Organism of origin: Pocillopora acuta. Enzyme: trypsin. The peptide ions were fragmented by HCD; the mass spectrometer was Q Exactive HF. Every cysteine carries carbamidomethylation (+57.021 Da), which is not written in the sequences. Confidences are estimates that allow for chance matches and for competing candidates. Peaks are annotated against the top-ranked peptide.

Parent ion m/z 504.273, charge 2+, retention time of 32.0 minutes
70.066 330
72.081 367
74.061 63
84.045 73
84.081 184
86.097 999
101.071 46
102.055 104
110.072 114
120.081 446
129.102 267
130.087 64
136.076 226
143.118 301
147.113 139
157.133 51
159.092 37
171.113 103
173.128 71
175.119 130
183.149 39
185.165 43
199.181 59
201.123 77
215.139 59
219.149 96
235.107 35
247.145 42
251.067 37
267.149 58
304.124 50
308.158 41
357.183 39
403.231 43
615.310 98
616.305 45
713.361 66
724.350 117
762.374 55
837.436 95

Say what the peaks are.
m/z 72.081: Imm-V
m/z 84.045: Imm-E-H2O
m/z 84.081: Imm-K-NH3
m/z 86.097: Imm-L/I
m/z 102.055: Imm-E
m/z 120.081: Imm-F
m/z 129.102: y1-H2O
m/z 130.087: y1-NH3
m/z 143.118: a2
m/z 147.113: y1
m/z 171.113: b2
m/z 173.128: int(LS-CO)
m/z 201.123: int(LS)
m/z 219.149: int(FV-CO)
m/z 247.145: int(FV)
m/z 724.350: y6
m/z 762.374: b7
m/z 837.436: y7

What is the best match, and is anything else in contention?
#1 GILSEDFVK (99%)

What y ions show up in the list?
y1, y6 and y7.

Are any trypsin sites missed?
No site was missed.

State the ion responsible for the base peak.
m/z 86.097 is identified as Imm-L/I, representing the immonium ion of leucine or isoleucine.